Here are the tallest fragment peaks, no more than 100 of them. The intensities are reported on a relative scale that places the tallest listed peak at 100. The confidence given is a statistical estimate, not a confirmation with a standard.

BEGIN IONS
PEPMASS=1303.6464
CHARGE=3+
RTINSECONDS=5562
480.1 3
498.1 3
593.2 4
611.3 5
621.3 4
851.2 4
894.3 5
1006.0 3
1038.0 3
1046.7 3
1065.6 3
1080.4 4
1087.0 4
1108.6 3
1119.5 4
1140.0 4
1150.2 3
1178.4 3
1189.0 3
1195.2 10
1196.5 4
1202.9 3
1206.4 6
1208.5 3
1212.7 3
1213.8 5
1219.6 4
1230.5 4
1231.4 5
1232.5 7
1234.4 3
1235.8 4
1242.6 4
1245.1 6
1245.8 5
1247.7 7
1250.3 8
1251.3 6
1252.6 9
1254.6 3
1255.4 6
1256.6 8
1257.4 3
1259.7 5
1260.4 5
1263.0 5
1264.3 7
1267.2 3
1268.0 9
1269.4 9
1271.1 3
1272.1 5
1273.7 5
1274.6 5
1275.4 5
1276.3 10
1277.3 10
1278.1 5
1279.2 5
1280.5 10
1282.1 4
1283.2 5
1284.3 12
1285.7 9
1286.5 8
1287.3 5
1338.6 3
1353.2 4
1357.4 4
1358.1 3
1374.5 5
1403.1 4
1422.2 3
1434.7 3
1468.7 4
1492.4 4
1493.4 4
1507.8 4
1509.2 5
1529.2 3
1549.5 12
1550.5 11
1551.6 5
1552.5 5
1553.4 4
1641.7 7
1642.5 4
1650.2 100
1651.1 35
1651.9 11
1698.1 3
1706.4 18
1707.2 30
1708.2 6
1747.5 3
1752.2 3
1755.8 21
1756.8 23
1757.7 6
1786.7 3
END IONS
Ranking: {"ELGVVIPVSFFEEANNAHYNSVAIIDADGTDLGLYR": 0.50, "ELGVVLPVSFFEEANNAHYNSVAIIDADGTDLGLYR": 0.50}
Observed mass: 3907.917 Da
Explained peaks (best match):
ion	m/z
y30++	1650.2
y32++	1755.8
y31++	1706.4
b6+	611.3
y5+	621.3
y26++	1434.7

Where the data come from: Proteins were cut into peptides with trypsin. Note that fragmentation was by CID. Fragments were measured at unit resolution, so match them within 0.5 m/z.